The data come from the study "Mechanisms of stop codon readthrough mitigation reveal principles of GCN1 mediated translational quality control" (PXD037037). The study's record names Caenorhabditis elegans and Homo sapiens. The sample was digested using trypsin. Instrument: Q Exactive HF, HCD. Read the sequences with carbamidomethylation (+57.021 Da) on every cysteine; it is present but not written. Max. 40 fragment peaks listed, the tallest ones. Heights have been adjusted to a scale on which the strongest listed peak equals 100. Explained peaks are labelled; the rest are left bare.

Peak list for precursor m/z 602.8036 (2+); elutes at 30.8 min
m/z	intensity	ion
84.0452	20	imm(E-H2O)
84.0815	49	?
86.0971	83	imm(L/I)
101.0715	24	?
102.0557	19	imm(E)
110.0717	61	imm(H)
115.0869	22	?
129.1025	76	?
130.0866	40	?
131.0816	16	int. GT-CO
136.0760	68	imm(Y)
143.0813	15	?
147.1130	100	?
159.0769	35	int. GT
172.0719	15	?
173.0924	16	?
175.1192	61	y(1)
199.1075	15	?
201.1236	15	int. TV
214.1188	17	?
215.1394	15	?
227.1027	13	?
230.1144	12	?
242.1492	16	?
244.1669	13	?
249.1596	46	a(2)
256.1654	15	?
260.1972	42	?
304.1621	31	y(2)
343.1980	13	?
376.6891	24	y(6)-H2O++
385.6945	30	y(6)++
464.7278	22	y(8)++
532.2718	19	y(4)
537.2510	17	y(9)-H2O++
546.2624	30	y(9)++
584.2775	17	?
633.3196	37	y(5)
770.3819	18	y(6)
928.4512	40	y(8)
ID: LYGTHTVEER - 99%
Chemical formula: C52H81N15O18; Calculated monoisotopic mass: 1203.5884 Da; Mass error: +3.5 ppm; Taxon: Caenorhabditis elegans; Residues the ladder does not order: G3-T4, V7-E8